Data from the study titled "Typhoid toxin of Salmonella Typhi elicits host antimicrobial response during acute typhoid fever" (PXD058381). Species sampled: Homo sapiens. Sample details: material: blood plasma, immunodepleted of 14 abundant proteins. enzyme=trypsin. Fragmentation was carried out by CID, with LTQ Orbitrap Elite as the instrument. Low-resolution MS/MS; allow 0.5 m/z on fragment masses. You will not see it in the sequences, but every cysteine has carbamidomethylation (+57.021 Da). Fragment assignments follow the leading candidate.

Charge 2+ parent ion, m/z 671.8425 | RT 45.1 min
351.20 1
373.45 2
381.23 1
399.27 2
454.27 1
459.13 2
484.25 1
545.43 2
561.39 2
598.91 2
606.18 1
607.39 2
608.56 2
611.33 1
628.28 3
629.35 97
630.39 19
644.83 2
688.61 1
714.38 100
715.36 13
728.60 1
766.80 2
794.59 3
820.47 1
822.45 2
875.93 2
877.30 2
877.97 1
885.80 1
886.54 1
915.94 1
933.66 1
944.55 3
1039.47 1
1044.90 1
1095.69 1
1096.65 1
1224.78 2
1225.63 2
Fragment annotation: nothing assigned
Best hit: not identified
Precursor neutral mass: 1341.670 Da